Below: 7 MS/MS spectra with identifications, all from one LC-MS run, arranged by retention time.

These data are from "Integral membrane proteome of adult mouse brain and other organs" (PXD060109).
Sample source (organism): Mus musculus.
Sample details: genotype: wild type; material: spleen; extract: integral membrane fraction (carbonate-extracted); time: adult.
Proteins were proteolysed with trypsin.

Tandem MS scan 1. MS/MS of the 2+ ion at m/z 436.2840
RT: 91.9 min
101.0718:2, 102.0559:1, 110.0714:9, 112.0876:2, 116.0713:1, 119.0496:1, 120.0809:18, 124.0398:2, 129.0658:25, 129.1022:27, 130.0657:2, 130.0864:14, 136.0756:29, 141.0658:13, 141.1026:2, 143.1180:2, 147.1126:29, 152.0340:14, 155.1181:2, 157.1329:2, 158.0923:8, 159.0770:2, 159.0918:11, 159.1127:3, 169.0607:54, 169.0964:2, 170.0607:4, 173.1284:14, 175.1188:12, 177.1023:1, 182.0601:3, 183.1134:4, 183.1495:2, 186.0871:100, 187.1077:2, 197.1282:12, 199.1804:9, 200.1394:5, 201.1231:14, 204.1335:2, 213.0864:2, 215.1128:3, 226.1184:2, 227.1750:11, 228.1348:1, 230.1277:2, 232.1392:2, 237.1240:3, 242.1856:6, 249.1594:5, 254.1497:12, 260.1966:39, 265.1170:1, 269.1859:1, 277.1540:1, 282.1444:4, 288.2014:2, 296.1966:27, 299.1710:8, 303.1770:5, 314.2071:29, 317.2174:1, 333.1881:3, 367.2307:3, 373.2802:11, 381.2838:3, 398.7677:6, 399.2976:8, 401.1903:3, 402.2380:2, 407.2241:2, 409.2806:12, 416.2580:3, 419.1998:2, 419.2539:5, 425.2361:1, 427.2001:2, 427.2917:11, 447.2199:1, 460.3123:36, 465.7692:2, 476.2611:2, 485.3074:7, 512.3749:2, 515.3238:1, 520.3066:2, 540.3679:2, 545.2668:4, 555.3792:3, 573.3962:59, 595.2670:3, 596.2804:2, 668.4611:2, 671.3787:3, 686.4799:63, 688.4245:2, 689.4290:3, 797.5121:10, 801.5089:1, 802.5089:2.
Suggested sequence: GQILSILK (prob. 99%)
Peaks accounted for:
101.07 → imm(Q)
129.10 → y1-H2O
130.09 → y1-NH3
147.11 → y1
158.09 → a2
169.06 → b2-NH3
173.13 → internal LS-CO
183.11 → internal LS-H2O
186.09 → b2
199.18 → internal IL-CO
201.12 → internal LS
227.18 → internal IL
242.19 → y2-H2O
260.20 → y2
282.14 → b3-NH3
296.20 → internal ILS-H2O
299.17 → b3
314.21 → internal ILS
373.28 → y3
398.77 → y7-H2O++
427.29 → internal ILSI
460.31 → y4
573.40 → y5
686.48 → y6
797.51 → y7-NH3

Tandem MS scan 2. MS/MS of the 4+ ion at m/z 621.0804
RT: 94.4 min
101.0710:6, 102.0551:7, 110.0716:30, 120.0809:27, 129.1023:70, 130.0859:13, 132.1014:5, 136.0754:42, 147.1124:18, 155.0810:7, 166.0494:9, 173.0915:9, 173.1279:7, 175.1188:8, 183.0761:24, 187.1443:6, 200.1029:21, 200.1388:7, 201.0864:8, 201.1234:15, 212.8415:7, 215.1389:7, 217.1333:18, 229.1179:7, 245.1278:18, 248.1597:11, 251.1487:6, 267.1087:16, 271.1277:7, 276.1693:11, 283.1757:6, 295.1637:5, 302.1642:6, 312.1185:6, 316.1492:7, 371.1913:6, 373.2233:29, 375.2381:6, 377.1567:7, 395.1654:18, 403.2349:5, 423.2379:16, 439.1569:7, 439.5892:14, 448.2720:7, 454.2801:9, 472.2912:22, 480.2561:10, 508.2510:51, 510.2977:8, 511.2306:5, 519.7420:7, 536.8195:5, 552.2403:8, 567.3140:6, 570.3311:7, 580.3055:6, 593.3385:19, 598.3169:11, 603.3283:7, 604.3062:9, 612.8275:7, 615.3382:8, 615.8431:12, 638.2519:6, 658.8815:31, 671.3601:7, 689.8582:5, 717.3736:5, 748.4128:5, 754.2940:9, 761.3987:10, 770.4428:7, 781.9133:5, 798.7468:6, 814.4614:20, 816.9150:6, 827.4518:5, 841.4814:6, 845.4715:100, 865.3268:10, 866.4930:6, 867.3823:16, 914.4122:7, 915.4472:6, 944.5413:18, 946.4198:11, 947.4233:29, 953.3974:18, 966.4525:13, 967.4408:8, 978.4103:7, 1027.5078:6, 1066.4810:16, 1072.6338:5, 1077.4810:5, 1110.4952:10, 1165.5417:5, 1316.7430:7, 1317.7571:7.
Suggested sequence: AQDEGHLSDIVPFKVPGKDTVTK (prob. 99%)
Peaks accounted for:
101.07 → imm(Q)
102.06 → imm(E)
110.07 → imm(H)
120.08 → imm(F)
129.10 → y1-H2O
130.09 → y1-NH3
147.11 → y1
183.08 → b2-NH3
200.10 → b2
248.16 → y2
283.18 → internal PGK
316.15 → internal LSD
373.22 → internal PFK
375.24 → internal FKV
423.24 → y8++
439.16 → internal DEGH
439.59 → y12+++
448.27 → y4
472.29 → internal VPFK
536.82 → y10++
598.32 → internal PGKDTV
638.25 → b6
658.88 → y12++
748.41 → y7
761.40 → y21+++
827.45 → y8-H2O
845.47 → y8
944.54 → y9
953.40 → b9
1066.48 → b10
1072.63 → y10
1165.54 → b11
1316.74 → y12
1317.76 → y12 iso1

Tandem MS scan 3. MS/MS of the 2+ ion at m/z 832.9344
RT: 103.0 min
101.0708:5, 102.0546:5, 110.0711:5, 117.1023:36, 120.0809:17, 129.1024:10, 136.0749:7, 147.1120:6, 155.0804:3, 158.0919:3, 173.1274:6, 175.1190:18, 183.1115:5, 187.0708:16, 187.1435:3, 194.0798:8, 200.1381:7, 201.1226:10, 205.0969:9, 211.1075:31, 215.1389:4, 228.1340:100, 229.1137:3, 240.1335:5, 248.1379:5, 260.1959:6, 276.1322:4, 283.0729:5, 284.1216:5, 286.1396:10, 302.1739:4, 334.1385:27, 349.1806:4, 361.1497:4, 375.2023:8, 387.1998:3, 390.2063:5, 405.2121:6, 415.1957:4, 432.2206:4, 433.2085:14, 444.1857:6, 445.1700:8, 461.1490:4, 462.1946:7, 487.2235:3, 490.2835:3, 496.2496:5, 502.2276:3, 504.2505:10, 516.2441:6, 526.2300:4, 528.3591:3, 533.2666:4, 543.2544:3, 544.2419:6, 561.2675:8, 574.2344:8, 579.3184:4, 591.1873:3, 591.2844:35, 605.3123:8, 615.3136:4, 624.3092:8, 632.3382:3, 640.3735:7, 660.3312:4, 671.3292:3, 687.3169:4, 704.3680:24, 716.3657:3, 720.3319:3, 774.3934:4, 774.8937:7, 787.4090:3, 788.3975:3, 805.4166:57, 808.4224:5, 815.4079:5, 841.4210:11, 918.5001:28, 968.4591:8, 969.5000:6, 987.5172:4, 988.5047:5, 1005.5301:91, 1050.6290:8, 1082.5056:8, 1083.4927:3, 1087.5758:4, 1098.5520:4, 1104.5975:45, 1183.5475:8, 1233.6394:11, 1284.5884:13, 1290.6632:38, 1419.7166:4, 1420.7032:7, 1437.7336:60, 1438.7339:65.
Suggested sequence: VQFGEVSLTISNTNR (prob. 99%)
Peaks accounted for:
101.07 → imm(Q)
102.05 → imm(E)
120.08 → imm(F)
158.09 → y1-NH3
173.13 → internal SL-CO
175.12 → y1
183.11 → internal SL-H2O
187.07 → internal GE
187.14 → internal LT-CO
200.14 → a2
201.12 → internal SL
205.10 → internal FG
211.11 → b2-NH3
215.14 → internal LT
228.13 → b2
248.14 → internal QF-CO
276.13 → internal QF
286.14 → internal GEV
334.14 → internal FGE
375.20 → b3
390.21 → y3
415.20 → b4-NH3
432.22 → b4
433.21 → internal FGEV
462.19 → internal QFGE
487.22 → y4-NH3
504.25 → y4
543.25 → b5-H2O
544.24 → b5-NH3
561.27 → b5
591.28 → y5
632.34 → a6
660.33 → b6
704.37 → y6
774.39 → y14-H2O++
774.89 → y14-H2O++ iso1
787.41 → y7-H2O
805.42 → y7
918.50 → y8
987.52 → y9-H2O
988.50 → y9-NH3
1005.53 → y9
1087.58 → y10-NH3
1104.60 → y10
1233.64 → y11
1290.66 → y12
1419.72 → y13-H2O
1420.70 → y13-NH3
1437.73 → y13
1438.73 → y13 iso1

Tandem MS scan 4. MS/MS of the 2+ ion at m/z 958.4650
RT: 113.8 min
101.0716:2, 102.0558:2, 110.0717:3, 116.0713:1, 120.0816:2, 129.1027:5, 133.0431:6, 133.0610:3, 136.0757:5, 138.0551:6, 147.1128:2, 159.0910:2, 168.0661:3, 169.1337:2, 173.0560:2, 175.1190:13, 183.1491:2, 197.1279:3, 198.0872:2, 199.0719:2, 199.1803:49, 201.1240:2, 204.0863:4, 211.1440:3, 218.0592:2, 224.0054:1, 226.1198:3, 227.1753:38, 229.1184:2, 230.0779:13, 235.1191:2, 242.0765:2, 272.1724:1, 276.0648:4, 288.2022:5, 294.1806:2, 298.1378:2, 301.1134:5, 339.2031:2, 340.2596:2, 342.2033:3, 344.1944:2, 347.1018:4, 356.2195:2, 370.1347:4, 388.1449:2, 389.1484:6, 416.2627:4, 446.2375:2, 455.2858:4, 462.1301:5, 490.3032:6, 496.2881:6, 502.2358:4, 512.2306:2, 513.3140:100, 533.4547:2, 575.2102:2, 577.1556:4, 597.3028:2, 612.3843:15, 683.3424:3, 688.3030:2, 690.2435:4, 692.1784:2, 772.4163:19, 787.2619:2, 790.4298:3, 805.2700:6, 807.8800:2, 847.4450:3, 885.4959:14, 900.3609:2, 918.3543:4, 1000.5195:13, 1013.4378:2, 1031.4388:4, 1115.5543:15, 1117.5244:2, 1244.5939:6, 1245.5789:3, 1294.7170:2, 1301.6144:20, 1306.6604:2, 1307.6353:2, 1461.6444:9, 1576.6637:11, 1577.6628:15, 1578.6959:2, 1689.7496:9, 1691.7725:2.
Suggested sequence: IILDC[Carbamidomethyl]GEDDLC[Carbamidomethyl]VPQLR (prob. 99%)
Peaks accounted for:
101.07 → imm(Q)
102.06 → imm(E)
133.04 → imm(C(cam))
169.13 → internal VP-CO
175.12 → y1
197.13 → internal VP
199.18 → a2
201.12 → internal LD-CO
218.06 → internal C[Carbamidomethyl]G
226.12 → internal PQ
227.18 → b2
229.12 → internal LD
276.06 → internal DC[Carbamidomethyl]
288.20 → y2
339.20 → internal PQL
340.26 → b3
342.20 → internal ILD
347.10 → internal C[Carbamidomethyl]GE
389.15 → internal LDC[Carbamidomethyl]
416.26 → y3
455.29 → b4
462.13 → internal DC[Carbamidomethyl]GE
496.29 → y4-NH3
502.24 → internal ILDC[Carbamidomethyl]
513.31 → y4
597.30 → b5-H2O
612.38 → y5
772.42 → y6
885.50 → y7
1000.52 → y8
1031.44 → b9
1115.55 → y9
1244.59 → y10
1301.61 → y11
1461.64 → y12
1576.66 → y13
1577.66 → y13 iso1
1689.75 → y14

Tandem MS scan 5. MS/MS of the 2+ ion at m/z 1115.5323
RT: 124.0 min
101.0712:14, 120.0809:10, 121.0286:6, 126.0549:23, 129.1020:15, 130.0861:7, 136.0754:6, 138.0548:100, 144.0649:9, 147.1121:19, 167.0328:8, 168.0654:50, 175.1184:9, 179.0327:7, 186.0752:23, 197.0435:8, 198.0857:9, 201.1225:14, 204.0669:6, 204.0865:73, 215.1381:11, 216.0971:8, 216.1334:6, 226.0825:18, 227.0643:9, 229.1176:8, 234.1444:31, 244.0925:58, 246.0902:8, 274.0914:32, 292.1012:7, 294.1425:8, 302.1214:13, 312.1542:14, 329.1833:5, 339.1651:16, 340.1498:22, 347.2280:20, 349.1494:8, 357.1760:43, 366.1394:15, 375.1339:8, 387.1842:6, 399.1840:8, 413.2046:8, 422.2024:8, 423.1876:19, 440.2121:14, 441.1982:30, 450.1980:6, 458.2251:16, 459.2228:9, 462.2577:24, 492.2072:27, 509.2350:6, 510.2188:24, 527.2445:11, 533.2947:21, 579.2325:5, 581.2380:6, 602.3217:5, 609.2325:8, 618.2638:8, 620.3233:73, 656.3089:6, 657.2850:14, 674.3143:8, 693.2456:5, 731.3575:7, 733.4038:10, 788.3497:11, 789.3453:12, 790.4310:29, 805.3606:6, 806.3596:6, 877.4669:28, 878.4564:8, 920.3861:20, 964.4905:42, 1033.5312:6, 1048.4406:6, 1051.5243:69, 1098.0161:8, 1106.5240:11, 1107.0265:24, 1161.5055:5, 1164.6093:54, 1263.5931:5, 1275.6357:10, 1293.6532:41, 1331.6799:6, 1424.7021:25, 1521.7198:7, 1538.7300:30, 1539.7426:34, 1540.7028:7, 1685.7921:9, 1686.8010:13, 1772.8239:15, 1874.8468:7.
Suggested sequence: QDLTSFNMELSSSGISADLSK (prob. 99%)
Peaks accounted for:
101.07 → a1
120.08 → imm(F)
129.10 → y1-H2O
130.09 → y1-NH3
147.11 → y1
201.12 → internal LS
215.14 → internal LT
216.10 → a2
216.13 → y2-H2O
226.08 → b2-H2O
227.06 → b2-NH3
229.12 → internal DL
234.14 → y2
244.09 → b2
246.09 → internal NM
329.18 → a3
339.17 → b3-H2O
340.15 → b3-NH3
347.23 → y3
349.15 → internal SFN
357.18 → b3
375.13 → internal NME
387.18 → internal ISAD
440.21 → b4-H2O
441.20 → b4-NH3
450.20 → internal TSFN
458.23 → b4
462.26 → y4
527.24 → b5-H2O
533.29 → y5
602.32 → y6-H2O
620.32 → y6
674.31 → b6-H2O
733.40 → y7
788.35 → b7-H2O
789.35 → b7-NH3
790.43 → y8
806.36 → b7
877.47 → y9
920.39 → b8-NH3
964.49 → y10
1048.44 → b9-H2O
1051.52 → y11
1106.52 → prec-H2O++
1107.03 → prec-NH3++
1161.51 → b10-H2O
1164.61 → y12
1275.64 → y13-H2O
1293.65 → y13
1424.70 → y14
1521.72 → y15-NH3
1538.73 → y15
1539.74 → y15 iso1
1685.79 → y16
1686.80 → y16 iso1
1772.82 → y17

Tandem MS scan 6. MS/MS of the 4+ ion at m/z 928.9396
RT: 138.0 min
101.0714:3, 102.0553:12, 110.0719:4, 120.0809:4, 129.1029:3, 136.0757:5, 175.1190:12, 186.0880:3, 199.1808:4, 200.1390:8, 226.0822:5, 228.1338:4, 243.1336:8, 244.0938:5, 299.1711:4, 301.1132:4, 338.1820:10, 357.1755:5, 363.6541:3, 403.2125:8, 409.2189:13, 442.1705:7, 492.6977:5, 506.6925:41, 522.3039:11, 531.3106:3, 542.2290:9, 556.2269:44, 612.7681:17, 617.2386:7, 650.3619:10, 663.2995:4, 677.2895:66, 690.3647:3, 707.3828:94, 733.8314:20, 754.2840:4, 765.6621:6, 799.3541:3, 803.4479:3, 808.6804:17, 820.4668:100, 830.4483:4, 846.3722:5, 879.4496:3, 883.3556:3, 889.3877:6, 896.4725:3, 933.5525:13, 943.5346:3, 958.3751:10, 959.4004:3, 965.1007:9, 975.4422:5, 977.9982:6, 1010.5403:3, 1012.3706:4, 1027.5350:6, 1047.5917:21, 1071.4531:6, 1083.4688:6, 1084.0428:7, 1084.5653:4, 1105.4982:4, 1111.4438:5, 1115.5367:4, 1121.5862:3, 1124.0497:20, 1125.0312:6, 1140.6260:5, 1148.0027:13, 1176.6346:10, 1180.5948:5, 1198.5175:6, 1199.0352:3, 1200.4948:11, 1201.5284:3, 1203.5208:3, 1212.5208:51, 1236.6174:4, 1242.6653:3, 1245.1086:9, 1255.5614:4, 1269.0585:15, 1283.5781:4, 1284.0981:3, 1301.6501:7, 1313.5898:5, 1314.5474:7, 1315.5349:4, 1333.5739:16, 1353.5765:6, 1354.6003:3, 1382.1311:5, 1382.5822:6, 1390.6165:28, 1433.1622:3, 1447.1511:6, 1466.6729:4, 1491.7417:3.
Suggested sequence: [Acetyl]-GDMRDHEEVLEIPDRDSEEELENIIGQIAYR (prob. 99%)
Peaks accounted for:
101.07 → imm(Q)
102.06 → imm(E)
110.07 → imm(H)
136.08 → imm(Y)
175.12 → y1
186.09 → internal GQ
200.14 → internal NI-CO
226.08 → internal EN-H2O
228.13 → internal NI
243.13 → internal LE
244.09 → internal EN
299.17 → internal IGQ
338.18 → y2
357.18 → internal LEN
409.22 → y3
442.17 → b7++
506.69 → b8++
522.30 → y4
556.23 → b9++
612.77 → b10++
617.24 → b5
650.36 → y5
677.29 → b11++
690.36 → y6-NH3
707.38 → y6
733.83 → b12++
754.28 → b6
765.66 → b19+++
803.45 → y7-NH3
808.68 → b20+++
820.47 → y7
846.37 → b21+++
889.39 → b22+++
933.55 → y8
965.10 → b24+++
975.44 → b16++
1012.37 → b8
1047.59 → y9
1083.47 → b18++
1111.44 → b9
1115.54 → y19-NH3++
1124.05 → y19++
1148.00 → b19++
1176.63 → y10
1180.59 → y20++
1203.52 → b20-H2O++
1212.52 → b20++
1245.11 → y21++
1269.06 → b21++
1301.65 → y22++
1333.57 → b22++
1353.58 → b11
1390.62 → b23++
1447.15 → b24++
1466.67 → b12

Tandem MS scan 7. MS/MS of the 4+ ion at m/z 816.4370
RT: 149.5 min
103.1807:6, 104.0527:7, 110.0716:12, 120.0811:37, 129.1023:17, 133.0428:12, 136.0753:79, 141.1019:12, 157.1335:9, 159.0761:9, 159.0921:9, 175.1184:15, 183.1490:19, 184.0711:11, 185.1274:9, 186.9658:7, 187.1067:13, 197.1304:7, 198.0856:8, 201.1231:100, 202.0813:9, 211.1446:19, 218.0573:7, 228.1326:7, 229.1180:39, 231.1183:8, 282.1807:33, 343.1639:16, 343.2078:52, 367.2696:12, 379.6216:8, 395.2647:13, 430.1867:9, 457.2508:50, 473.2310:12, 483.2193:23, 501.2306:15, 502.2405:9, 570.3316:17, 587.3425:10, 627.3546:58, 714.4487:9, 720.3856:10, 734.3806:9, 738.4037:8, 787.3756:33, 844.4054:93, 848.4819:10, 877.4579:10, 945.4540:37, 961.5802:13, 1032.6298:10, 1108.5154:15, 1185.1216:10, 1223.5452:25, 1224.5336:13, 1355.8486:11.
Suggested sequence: DLGGSAPLAIGLSVALGHLLAIDYTGC[Carbamidomethyl]GINPAR (prob. 90%)
Peaks accounted for:
110.07 → imm(H)
133.04 → imm(C(cam))
136.08 → imm(Y)
157.13 → internal LA-CO
159.08 → internal SA
175.12 → y1
183.15 → internal PL-CO
184.07 → internal GGS-H2O
185.13 → internal LA
187.11 → internal SV
201.12 → a2
202.08 → internal GGS
211.14 → internal PL
218.06 → internal GC[Carbamidomethyl]
228.13 → internal IN
229.12 → b2
282.18 → internal APL
343.16 → b4
343.21 → y3
395.26 → internal PLAI
457.25 → y4
473.23 → y9++
483.22 → b6-H2O
501.23 → b6
570.33 → y5
627.35 → y6
844.41 → y8
945.45 → y9
1108.52 → y10
1223.55 → y11